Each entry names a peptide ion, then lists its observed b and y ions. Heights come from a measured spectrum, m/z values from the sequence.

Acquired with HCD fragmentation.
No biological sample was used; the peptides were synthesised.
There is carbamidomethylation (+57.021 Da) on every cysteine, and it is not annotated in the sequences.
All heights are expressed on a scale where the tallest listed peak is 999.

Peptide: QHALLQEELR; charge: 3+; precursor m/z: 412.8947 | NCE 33
175.119|877 = y1, 266.125|462 = b2, 288.203|927 = y2
337.162|946 = b3, 417.246|543 = y3, 450.246|628 = b4
546.288|999 = y4, 563.330|187 = b5, 674.347|358 = y5
691.389|34 = b6

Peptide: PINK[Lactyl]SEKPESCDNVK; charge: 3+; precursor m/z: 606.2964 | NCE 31
147.113|999 = y1, 211.144|847 = b2, 246.181|197 = y2
325.187|338 = b3, 435.240|117 = b7++, 483.766|19 = b8++
548.288|108 = b9++, 591.804|38 = b10++, 612.335|138 = b5
671.819|11 = b11++, 741.378|245 = b6, 869.473|145 = b7
966.525|13 = b8

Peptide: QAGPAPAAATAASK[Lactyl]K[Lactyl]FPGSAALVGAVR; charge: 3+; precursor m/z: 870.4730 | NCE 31
175.119|148 = y1, 200.103|68 = b2, 274.187|36 = y2
345.224|12 = y3, 354.177|15 = b4, 402.246|210 = y4
425.214|60 = b5, 450.767|5 = y10++, 499.293|167 = y11++
501.314|79 = y5, 522.267|26 = b6, 572.827|70 = y12++
593.304|9 = b7, 614.398|60 = y6, 664.341|15 = b8
685.436|66 = y7, 733.386|26 = b15++, 735.378|69 = b9
756.473|57 = y8, 816.459|11 = y15++, 843.505|53 = y9
855.446|14 = b17++, 887.497|2 = y17++, 900.526|112 = y10
907.463|48 = b11, 978.500|69 = b12, 997.579|999 = y11
998.510|11 = b21++, 1044.576|2 = y21++, 1065.532|13 = b13
1128.621|11 = y23++, 1144.647|201 = y12, 1265.648|46 = b14
1344.763|52 = y13, 1465.765|3 = b15, 1612.833|10 = b16

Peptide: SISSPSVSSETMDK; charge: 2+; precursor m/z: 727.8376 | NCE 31
147.113|157 = y1, 201.123|999 = b2, 262.140|167 = y2
288.155|208 = b3, 375.187|7 = b4, 393.180|93 = y3
492.221|98 = y9++, 494.228|138 = y4, 540.747|567 = y10++
584.264|79 = y11++, 623.271|78 = y5, 658.341|48 = b7
797.335|291 = y7, 896.403|211 = y8, 983.435|194 = y9
1080.488|854 = y10, 1167.520|164 = y11, 1254.552|432 = y12
1308.562|10 = b13

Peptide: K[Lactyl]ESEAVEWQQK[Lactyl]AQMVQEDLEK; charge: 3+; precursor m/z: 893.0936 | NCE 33
147.113|839 = y1, 276.155|209 = y2, 330.166|774 = b2
389.239|263 = y3, 417.198|304 = b3, 504.266|530 = y4
516.238|370 = b8++, 546.241|162 = b4, 617.278|384 = b5
633.309|492 = y5, 716.346|285 = b6, 744.354|535 = b11++
761.368|666 = y6, 845.389|672 = b7, 860.436|889 = y7
991.477|755 = y8, 1119.535|571 = y9, 1190.572|999 = y10
1287.585|793 = b10, 1390.688|400 = y11

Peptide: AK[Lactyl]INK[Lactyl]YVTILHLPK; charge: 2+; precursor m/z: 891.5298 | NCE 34
147.113|64 = y1, 244.166|439 = y2, 272.160|999 = b2
357.250|152 = y3, 385.245|175 = b3, 494.309|148 = y4
499.287|78 = b4, 607.393|148 = y5, 642.390|21 = y10++
699.404|168 = b5, 699.411|168 = y11++, 720.477|74 = y6
755.953|15 = y12++, 821.524|185 = y7, 862.467|39 = b6
920.593|194 = y8, 961.535|31 = b7, 1062.583|12 = b8
1083.656|280 = y9, 1175.667|12 = b9, 1283.772|116 = y10
1288.751|21 = b10, 1397.815|237 = y11, 1425.810|39 = b11
1510.899|149 = y12, 1538.894|30 = b12

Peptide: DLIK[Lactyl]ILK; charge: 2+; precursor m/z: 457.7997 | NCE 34
147.113|399 = y1, 229.118|461 = b2, 260.197|448 = y2
342.202|68 = b3, 343.744|64 = y5++, 373.281|360 = y3
542.318|71 = b4, 573.397|999 = y4, 686.481|977 = y5

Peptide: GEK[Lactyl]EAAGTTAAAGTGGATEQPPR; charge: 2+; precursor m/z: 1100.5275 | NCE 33
175.119|383 = y1, 187.071|72 = b2, 272.172|68 = y2
369.224|939 = y3, 387.187|605 = b3, 497.283|423 = y4
516.230|186 = b4, 587.267|194 = b5, 626.326|76 = y5
658.304|212 = b6, 715.326|108 = b7, 727.373|119 = y6
816.373|72 = b8, 855.432|86 = y8, 912.453|418 = y9
1013.501|292 = y10, 1059.495|50 = b11, 1070.522|999 = y11
1141.560|878 = y12, 1212.597|891 = y13, 1283.634|680 = y14
1384.682|615 = y15, 1485.729|308 = y16, 1542.751|826 = y17
1613.788|471 = y18, 1684.825|263 = y19, 1813.868|88 = y20

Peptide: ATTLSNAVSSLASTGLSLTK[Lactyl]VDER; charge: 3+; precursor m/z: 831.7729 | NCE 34
173.092|63 = b2, 175.119|228 = y1, 274.140|55 = b3
304.162|675 = y2, 359.690|13 = y5++, 387.224|46 = b4
410.214|62 = y6++, 419.188|262 = y3, 474.256|34 = b5
510.272|19 = y8++, 518.257|291 = y4, 588.299|22 = b6
659.336|136 = b7, 718.373|428 = y5, 758.404|75 = b8
819.421|960 = y6, 845.436|18 = b9, 932.505|516 = y7
1010.531|29 = y19++, 1019.537|999 = y8, 1045.552|22 = b11
1116.589|26 = b12, 1132.621|220 = y9, 1189.642|497 = y10
1290.690|197 = y11, 1377.722|183 = y12, 1448.759|107 = y13
1648.875|20 = y15, 1735.907|19 = y16

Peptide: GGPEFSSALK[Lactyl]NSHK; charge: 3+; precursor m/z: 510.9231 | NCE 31
115.050|454 = b2, 147.113|774 = y1, 186.106|180 = y3++
212.103|921 = b3, 341.146|200 = b4, 343.185|86 = y5++
371.204|394 = y3, 399.727|324 = y6++, 478.762|409 = y8++
485.247|549 = y4, 488.214|34 = b5, 522.278|695 = y9++
575.246|94 = b6, 580.783|183 = b11++, 595.812|900 = y10++
660.333|305 = y11++, 685.363|983 = y5, 708.859|562 = y12++
798.447|999 = y6, 846.399|84 = b9, 869.484|318 = y7
956.516|230 = y8, 1043.548|412 = y9

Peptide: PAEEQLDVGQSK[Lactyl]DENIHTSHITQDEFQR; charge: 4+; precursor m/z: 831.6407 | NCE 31
169.097|341 = b2, 175.119|287 = y1, 290.148|57 = y4++
298.140|249 = b3, 303.178|108 = y2, 411.691|8 = y6++
427.182|482 = b4, 450.246|136 = y3, 500.239|87 = y12+++
555.241|798 = b5, 579.289|300 = y4, 587.286|111 = y9++
618.962|17 = y15+++, 630.802|73 = y10++, 657.305|28 = y16+++
681.326|112 = y11++, 694.315|142 = y5, 724.010|72 = y17+++
749.855|187 = y12++, 753.021|144 = y18+++, 763.352|26 = b20+++
783.352|999 = b7, 806.397|176 = y13++, 814.714|92 = y20+++
822.374|382 = y6, 863.419|316 = y14++, 882.420|293 = b8
913.426|6 = b16++, 923.422|639 = y7, 923.774|55 = y23+++
927.940|211 = y15++, 939.442|107 = b9, 985.454|507 = y16++
1009.474|36 = y25+++, 1036.506|161 = y8, 1050.481|51 = b27+++
1067.500|45 = b10, 1085.512|321 = y17++, 1129.028|685 = y18++
1144.525|6 = b20++, 1154.532|26 = b11, 1173.565|95 = y9
1193.057|68 = y19++, 1221.568|327 = y20++, 1260.597|85 = y10
1271.102|100 = y21++, 1315.620|60 = b23++, 1328.615|225 = y22++
1361.644|52 = y11, 1385.157|34 = y23++, 1469.675|16 = b13
1498.703|85 = y12, 1611.787|64 = y13

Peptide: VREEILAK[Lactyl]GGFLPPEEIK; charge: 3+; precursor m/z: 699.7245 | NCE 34
147.113|710 = y1, 260.197|117 = y2, 356.697|146 = y6++
615.335|178 = y5, 627.346|149 = b5, 712.388|999 = y6
740.430|119 = b6, 790.446|528 = b14++, 811.467|277 = b7
825.472|166 = y7, 1086.583|174 = y10, 1125.626|261 = b10